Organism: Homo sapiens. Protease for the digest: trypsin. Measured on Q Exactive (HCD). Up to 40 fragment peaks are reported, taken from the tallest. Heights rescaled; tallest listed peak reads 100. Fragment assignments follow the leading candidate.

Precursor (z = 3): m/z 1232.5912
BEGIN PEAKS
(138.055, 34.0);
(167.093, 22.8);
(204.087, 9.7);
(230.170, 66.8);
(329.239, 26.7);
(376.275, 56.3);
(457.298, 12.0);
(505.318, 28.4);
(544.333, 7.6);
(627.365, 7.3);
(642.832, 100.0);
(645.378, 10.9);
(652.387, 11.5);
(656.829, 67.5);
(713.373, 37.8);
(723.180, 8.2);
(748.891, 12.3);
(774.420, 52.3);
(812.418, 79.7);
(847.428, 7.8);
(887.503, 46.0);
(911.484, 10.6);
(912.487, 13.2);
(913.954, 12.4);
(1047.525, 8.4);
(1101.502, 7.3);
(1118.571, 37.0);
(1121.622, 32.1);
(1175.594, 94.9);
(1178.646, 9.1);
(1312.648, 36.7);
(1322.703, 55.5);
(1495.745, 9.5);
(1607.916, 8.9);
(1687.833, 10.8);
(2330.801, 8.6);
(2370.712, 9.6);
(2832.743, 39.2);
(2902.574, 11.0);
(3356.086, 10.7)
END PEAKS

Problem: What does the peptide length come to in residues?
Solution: 31 residues.

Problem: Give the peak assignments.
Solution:
y1 +K[TMT6plex] 376.275
y2 +E 505.318
y3 +F 652.387
y4 +C[Carbamidomethyl] 812.418
y5 +V 911.484
y7 +PL 1121.622
y8 +G 1178.646
y10 +SG 1322.703
b1 +[TMT6plex]-V 329.239
b2 +Q 457.298
b3 +S 544.333
b4 +T 645.378
b5 +E 774.420
b6 +L 887.503
b7 +C[Carbamidomethyl] 1047.525
b8 +A 1118.571
b9 +G 1175.594
b10 +H 1312.648
b10^2 656.829
b11^2 +L 713.373
b12^2 +A 748.891
b16^2 913.954
b19^2 +SC[Carbamidomethyl]Q 1101.502
b4-18 627.365
b15-18^2 847.428
whole tag 230.170

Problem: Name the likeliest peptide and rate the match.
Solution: [TMT6plex]-VQSTELC[Carbamidomethyl]AGHLAGGTDSC[Carbamidomethyl]QGDSGGPLVC[Carbamidomethyl]FEK[TMT6plex] (99%)

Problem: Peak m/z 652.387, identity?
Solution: You are looking at y3 at m/z 652.387, which corresponds to the last 3 residues (FEK), charge 1+.

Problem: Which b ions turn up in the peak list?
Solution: b1, b2, b3, b4, b5, b6, b7, b8, b9, b10, b11, b12, b16 and b19.

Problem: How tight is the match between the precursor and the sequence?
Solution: The calculated value is m/z 1232.5883, and the resulting error is +2.3 ppm.